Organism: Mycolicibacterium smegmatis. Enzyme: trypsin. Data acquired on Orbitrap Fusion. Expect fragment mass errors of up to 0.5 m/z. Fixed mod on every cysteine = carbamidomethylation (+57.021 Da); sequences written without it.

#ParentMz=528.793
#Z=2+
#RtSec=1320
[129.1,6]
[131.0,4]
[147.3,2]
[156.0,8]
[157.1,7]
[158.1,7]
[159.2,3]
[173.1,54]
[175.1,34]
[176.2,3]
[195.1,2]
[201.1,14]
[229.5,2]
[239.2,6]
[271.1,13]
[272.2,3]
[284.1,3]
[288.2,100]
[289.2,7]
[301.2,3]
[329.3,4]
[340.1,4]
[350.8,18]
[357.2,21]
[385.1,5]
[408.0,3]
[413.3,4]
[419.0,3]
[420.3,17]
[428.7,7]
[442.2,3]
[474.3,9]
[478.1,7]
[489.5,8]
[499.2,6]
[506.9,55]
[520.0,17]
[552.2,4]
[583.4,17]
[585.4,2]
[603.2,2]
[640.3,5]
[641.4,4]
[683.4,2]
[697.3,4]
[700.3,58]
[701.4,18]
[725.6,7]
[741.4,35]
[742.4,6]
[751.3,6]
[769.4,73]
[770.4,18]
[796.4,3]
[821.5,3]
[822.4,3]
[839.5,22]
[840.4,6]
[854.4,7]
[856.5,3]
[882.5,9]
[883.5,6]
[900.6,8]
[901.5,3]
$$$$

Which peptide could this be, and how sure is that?
TVRPEGELR [confident]

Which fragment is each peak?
{"175.1": "y1", "288.2": "y2", "474.3": "y4", "603.2": "y5", "700.3": "y6", "350.8": "y6++", "856.5": "y7", "428.7": "y7++", "201.1": "b2", "357.2": "b3", "583.4": "b5", "640.3": "b6", "769.4": "b7", "882.5": "b8", "271.1": "y2-NH3", "585.4": "y5-H2O", "683.4": "y6-NH3", "839.5": "y7-NH3", "340.1": "b3-NH3", "173.1": "a2", "329.3": "a3", "741.4": "a7", "854.4": "a8", "520.0": "p-H2O++", "701.4": "y6 M+1", "770.4": "b7 M+1", "840.4": "y7-NH3 M+1", "883.5": "b8 M+1"}

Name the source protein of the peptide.
MaoC-like dehydratase (MSMEI_6572, I7FVN2), residues 185 to 193.